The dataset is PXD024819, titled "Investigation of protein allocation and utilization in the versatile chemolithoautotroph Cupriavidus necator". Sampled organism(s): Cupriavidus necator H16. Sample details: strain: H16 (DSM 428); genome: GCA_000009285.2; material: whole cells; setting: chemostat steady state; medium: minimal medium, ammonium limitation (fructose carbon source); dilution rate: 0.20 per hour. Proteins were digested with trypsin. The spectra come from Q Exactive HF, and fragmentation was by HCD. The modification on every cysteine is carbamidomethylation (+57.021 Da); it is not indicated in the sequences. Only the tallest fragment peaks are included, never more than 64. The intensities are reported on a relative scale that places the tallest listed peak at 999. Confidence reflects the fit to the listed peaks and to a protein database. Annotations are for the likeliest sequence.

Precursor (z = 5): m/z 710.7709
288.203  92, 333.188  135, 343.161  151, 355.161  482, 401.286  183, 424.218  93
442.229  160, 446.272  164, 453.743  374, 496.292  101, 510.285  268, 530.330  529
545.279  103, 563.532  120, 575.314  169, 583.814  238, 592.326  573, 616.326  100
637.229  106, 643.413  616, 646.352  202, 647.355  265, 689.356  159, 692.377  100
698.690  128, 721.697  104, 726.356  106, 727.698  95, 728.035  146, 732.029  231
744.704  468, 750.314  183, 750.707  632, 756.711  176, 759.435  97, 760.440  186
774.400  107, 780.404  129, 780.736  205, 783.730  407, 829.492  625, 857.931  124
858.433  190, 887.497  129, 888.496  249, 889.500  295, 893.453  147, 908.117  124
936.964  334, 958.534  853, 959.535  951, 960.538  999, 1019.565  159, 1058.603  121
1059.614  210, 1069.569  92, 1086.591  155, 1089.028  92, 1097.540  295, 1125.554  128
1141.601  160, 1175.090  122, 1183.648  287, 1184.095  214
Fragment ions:
ion	m/z
y(2)	288.203
PQE internal	355.161
y(3)	401.286
b(7)²⁺	453.743
b(8)²⁺	510.285
y(4)	530.330
y(9)-NH3²⁺	583.814
y(9)²⁺	592.326
b(10)²⁺	616.326
y(5)	643.413
b(18)³⁺	698.690
b(19)³⁺	727.698
b(19)³⁺ M+1	728.035
b(20)³⁺	756.711
y(6)	829.492
y(7)	958.534
y(7) M+1	959.535
y(7) M+2	960.538
b(8)	1019.565
y(8)-NH3	1069.569
y(8)	1086.591
b(20)-H2O²⁺	1125.554
b(21)-H2O²⁺	1175.090
y(9)	1183.648
b(21)²⁺	1184.095
Match: IREIHEQIPDTHLVMHGSSSVPQEWLEIIR
Conf.: probable
Elemental formula: C157H249N45O47S | Share of listed intensity explained: 54% | Bonds covered: 14 of 29 | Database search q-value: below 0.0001 | Observed mass: 3548.818 Da | Order not shown by the fragments: I1-Q7, P9-D10, T11-S18, I29-R30
Likely co-fragmented peptide: ASTTVAQLAAELSR (2+, m/z 709.39): y(5) 575.314, y(6) 646.352, y(7) 759.435, y(8) 887.497